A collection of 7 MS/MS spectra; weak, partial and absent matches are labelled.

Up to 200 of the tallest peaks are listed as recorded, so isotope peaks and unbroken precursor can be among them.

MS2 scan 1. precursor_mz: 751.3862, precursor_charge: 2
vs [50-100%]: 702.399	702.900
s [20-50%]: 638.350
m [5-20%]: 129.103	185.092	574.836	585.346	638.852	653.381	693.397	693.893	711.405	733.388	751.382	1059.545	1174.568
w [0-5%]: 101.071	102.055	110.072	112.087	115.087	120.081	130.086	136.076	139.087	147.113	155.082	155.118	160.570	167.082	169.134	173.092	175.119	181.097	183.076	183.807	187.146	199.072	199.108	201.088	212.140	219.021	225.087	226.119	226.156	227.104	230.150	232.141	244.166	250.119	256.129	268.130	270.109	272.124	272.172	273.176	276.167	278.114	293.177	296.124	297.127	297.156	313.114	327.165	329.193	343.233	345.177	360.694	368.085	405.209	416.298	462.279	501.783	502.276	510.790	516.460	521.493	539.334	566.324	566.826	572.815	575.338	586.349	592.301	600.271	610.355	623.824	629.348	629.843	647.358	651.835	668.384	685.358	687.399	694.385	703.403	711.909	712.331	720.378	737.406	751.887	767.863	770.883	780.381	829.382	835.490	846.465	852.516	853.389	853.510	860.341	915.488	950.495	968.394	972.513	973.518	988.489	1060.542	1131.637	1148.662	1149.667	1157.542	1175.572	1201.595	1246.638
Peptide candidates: unknown

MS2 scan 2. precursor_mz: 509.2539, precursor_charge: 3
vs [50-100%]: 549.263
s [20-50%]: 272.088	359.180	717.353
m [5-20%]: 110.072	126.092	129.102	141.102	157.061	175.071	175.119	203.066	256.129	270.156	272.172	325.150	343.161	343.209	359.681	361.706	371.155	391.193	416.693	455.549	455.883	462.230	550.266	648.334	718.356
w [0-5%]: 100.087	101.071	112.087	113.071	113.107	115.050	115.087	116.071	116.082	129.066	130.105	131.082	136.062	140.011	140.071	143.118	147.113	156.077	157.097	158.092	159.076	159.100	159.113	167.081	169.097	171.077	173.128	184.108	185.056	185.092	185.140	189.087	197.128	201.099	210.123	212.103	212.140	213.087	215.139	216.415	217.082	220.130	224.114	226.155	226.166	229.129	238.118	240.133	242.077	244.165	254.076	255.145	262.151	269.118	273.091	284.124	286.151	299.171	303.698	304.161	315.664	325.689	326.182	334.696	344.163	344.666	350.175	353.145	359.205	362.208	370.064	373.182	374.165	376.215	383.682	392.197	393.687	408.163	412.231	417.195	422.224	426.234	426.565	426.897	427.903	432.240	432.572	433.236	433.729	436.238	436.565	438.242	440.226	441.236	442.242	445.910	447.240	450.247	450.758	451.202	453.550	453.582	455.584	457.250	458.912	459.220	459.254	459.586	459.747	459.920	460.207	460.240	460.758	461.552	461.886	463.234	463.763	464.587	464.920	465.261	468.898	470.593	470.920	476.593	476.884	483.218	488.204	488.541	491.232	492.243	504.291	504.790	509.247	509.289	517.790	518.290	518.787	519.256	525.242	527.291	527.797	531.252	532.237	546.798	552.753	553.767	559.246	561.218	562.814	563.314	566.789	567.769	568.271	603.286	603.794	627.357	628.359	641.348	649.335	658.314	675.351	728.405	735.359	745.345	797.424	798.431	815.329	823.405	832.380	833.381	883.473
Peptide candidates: unassigned

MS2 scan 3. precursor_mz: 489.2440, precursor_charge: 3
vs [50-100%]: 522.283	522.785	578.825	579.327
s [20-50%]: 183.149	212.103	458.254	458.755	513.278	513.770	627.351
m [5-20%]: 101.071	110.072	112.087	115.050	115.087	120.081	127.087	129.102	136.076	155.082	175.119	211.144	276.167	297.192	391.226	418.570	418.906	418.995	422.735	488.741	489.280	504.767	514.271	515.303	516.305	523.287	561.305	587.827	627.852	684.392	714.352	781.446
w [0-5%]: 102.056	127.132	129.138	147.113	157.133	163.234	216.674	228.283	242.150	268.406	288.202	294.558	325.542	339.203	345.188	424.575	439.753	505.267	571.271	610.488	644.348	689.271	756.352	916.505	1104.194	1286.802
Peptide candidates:
* GGPLQALTRES[Phospho]TR: 0.80
* GGPLQALT[Phospho]RESTR: 0.15
These differ only in where the modification sits.
Ion assignments, assuming the first:
101.071  Q immonium
102.056  E immonium
112.087  R-NH3 immonium
115.050  b2
127.087  internal GP-CO
155.082  internal GP
175.119  y1
183.149  internal PL-CO
211.144  internal PL
212.103  b3
242.150  internal LQ
276.167  y2
339.203  internal PLQ
345.188  y3-H3PO4
422.735  y7-H3PO4²⁺
458.254  y8-H3PO4²⁺
458.755  y8-H3PO4²⁺ 13C
522.283  y9-H3PO4²⁺
522.785  y9-H3PO4²⁺ 13C
523.287  y9-H3PO4²⁺ 13C2
571.271  y9²⁺
578.825  y10-H3PO4²⁺
579.327  y10-H3PO4²⁺ 13C
627.351  y11-H3PO4²⁺
627.852  y11-H3PO4²⁺ 13C

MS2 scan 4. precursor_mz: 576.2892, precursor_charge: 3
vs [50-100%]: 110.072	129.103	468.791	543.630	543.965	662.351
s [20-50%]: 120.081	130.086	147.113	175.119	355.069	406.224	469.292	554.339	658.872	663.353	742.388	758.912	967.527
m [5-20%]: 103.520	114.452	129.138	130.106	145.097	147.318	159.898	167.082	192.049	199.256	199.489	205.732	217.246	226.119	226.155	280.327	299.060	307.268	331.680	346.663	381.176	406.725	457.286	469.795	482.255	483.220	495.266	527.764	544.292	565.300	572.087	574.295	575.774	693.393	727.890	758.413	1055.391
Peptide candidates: unassigned

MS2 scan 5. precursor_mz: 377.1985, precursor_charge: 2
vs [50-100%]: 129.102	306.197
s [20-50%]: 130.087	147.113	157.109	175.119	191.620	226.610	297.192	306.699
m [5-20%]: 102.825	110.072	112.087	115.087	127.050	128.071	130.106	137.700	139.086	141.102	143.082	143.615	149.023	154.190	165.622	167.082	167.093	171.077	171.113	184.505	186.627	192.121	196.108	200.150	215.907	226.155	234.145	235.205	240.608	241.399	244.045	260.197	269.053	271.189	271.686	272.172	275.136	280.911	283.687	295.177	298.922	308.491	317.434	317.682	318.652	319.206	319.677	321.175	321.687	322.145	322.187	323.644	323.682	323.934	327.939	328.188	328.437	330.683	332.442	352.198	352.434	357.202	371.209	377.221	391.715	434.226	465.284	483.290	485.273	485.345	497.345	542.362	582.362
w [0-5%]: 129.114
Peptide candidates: not identified

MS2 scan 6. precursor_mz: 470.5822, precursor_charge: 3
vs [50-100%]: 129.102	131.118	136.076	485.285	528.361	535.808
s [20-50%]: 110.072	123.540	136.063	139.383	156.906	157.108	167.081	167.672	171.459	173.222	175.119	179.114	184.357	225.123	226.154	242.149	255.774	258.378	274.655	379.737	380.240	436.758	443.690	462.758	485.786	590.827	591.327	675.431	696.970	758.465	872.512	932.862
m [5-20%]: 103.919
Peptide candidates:
* LQTPNT[Phospho]FPKRK: 0.99
Ion assignments:
129.102  y1-H2O
225.123  b2-NH3
242.149  b2
379.737  y6-H3PO4²⁺
436.758  y7-H3PO4²⁺
485.285  y8-H3PO4²⁺
485.786  y8-H3PO4²⁺ 13C
528.361  y4
535.808  y9-H3PO4²⁺
675.431  y5
758.465  y6-H3PO4
872.512  y7-H3PO4

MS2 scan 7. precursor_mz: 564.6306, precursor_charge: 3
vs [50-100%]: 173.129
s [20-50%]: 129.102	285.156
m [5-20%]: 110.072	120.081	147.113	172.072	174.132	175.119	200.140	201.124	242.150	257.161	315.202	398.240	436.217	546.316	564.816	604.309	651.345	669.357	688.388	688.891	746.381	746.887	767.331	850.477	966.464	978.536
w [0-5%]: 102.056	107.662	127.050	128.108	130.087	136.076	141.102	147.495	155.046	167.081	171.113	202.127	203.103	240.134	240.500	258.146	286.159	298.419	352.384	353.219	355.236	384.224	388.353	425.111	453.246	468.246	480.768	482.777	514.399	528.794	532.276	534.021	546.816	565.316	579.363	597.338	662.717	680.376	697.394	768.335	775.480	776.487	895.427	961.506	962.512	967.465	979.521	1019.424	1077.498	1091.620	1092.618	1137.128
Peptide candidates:
* SLGNILQAKPTSS[Phospho]PAK: 0.80
* SLGNILQAKPTS[Phospho]SPAK: 0.10
* SLGNILQAKPT[Phospho]SSPAK: 0.05
These differ only in where the modification sits.
Ion assignments, assuming the first:
129.102  y1-H2O
130.087  y1-NH3
147.113  y1
171.113  internal LG
172.072  internal GN
173.129  a2
174.132  a2 13C
200.140  y2-H2O
201.124  b2
202.127  b2 13C
240.134  b3-H2O
242.150  internal LQ
258.146  b3
285.156  internal LGN
286.159  internal LGN 13C
315.202  y3
355.236  internal ILQ
384.224  y4-H3PO4
398.240  internal LGNI
468.246  b5-NH3
604.309  y11²⁺
669.357  y7-H3PO4
697.394  y14-H3PO4²⁺
746.381  y14²⁺
746.887  y14²⁺ 13C
767.331  y7
768.335  y7 13C
895.427  y8
966.464  y9
967.465  y9 13C
1077.498  y10-NH3

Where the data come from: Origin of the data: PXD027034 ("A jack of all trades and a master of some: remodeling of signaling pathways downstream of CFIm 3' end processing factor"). Source species: Homo sapiens. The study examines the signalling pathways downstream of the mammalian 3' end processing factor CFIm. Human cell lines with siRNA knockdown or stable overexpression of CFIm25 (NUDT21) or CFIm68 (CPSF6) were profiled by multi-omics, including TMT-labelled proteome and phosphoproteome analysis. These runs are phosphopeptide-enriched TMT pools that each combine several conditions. What were the spectra measured on? Q Exactive HF.